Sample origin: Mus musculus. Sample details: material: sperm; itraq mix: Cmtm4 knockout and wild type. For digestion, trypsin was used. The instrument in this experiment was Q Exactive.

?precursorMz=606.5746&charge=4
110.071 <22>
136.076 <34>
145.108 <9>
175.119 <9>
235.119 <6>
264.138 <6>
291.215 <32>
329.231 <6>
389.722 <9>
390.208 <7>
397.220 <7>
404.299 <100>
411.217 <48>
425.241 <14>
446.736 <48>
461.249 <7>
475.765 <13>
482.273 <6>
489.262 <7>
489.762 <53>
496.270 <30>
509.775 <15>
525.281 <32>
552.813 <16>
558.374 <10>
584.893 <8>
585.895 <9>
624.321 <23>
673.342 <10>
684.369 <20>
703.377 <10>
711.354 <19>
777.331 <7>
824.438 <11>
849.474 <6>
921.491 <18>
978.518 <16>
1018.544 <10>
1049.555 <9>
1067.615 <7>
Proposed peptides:
1) (itraq4)-IAPEEHAVLVSDPPLSPHTNR: 0.99
Molecular formula: C104[13C]3H171N30[15N]O33; Mass error: -1.4 ppm; Explained intensity: 47%; Bonds covered: 14 of 20; From protein: Actin-like protein 7A (Actl7a, Q9QY84); Position in protein: 165-185; Protein's organism: Mus musculus; Measured neutral mass: 2422.269 Da
Ions assigned: 446.736 -> b(7)++, 411.217 -> b(6)++, 496.270 -> b(8)++, 624.321 -> y(5), 110.071 -> imm(H), 684.369 -> b(5), 711.354 -> y(6), 921.491 -> y(8), 552.813 -> b(9)++, 509.775 -> y(9)++, 824.438 -> y(7), 1018.544 -> y(9), 703.377 -> b(12)++, 145.108 -> intact tag, 175.119 -> y(1), 461.249 -> y(8)++, 390.208 -> y(3), 235.119 -> internal PH, 264.138 -> y(4)++, 329.231 -> b(2)